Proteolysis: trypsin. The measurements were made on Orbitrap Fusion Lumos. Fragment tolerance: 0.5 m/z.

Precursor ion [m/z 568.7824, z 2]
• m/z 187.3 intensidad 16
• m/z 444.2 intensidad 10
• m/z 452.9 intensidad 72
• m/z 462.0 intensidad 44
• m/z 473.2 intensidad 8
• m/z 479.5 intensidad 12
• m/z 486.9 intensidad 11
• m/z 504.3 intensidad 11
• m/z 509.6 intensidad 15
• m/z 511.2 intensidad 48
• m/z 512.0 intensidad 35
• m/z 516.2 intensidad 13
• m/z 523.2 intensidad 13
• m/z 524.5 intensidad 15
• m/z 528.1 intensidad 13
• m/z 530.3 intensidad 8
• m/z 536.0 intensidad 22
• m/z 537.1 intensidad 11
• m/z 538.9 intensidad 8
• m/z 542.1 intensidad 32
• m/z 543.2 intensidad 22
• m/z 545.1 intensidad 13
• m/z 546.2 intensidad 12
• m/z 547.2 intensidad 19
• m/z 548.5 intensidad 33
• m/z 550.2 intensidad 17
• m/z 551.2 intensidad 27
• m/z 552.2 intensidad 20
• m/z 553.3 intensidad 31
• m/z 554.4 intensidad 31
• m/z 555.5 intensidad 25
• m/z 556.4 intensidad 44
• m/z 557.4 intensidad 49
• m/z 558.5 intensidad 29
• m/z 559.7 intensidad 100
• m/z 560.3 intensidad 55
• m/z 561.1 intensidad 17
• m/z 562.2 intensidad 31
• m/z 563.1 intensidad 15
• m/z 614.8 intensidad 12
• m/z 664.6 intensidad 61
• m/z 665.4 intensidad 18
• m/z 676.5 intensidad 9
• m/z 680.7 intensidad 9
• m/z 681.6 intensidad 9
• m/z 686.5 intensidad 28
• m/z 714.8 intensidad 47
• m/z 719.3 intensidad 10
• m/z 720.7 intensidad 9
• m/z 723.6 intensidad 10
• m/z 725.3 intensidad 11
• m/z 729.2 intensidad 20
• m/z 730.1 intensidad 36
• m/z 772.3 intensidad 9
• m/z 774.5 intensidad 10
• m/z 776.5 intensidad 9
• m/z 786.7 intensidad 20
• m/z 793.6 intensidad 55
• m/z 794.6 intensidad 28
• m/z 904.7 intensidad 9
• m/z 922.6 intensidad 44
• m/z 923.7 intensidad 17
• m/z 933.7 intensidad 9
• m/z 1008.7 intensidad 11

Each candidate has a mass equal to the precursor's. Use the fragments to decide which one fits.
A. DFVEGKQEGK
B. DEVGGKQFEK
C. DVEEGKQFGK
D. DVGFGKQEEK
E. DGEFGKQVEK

Option C: DVEEGKQFGK. Matched b and y ion counts: 4 for A, 4 for B, 10 for C, 3 for D and 1 for E.

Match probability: 99%
Ion assignments:
ion	m/z
a2 or y2-17	187.3
y8^2	462.0
b4	473.2
y4	479.5
b5	530.3
precursor-18^2	559.7
y6	664.6
y6 M+1	665.4
y7-17	776.5
b7	786.7
y7	793.6
y7 M+1	794.6
y8	922.6
y8 M+1	923.7
b8	933.7